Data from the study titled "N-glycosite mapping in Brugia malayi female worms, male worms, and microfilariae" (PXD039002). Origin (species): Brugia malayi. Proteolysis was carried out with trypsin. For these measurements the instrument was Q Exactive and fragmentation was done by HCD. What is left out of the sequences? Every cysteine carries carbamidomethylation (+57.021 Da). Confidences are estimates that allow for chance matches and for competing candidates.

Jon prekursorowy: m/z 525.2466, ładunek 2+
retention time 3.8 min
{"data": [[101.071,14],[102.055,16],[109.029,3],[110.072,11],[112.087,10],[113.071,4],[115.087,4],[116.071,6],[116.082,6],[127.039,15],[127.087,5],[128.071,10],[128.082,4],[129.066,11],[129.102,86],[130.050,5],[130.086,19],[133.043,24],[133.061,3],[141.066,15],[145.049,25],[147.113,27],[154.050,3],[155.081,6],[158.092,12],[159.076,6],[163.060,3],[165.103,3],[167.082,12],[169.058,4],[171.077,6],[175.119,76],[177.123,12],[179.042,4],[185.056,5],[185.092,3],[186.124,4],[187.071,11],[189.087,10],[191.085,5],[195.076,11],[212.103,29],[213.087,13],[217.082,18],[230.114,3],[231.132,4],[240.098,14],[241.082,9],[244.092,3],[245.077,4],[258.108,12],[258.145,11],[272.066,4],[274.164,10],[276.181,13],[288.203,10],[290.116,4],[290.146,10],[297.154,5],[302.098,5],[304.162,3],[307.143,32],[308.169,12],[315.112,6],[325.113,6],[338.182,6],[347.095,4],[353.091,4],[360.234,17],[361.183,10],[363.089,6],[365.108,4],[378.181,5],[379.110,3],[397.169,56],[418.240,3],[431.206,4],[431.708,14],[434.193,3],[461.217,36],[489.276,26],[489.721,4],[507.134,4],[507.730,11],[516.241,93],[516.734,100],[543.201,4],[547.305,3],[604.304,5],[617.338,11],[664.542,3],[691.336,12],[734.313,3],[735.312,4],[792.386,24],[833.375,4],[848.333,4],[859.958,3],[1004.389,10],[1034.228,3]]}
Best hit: QETSDEGKR - 0.99
Modified residues: none | Chemical formula: C40H68N14O19 | Error: +0.1 ppm | Cleavages seen: 7 of 8 | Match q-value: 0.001 | Observed mass: 1048.479 Da | Order taken from the database: G7-K8
Fragment matches:
* 101.071 = a(1)
* 102.055 = E immonium
* 112.087 = R-17 immonium
* 158.092 = y(1)-17
* 175.119 = y(1)
* 230.114 = a(2)
* 240.098 = b(2)-18
* 241.082 = b(2)-17
* 258.108 = b(2)
* 302.098 = internal DEG
* 360.234 = y(3)
* 461.217 = y(8)^2+
* 489.276 = y(4)
* 516.241 = p-18^2+
* 516.734 = p-17^2+
* 543.201 = b(5)-18
* 604.304 = y(5)
* 691.336 = y(6)
* 792.386 = y(7)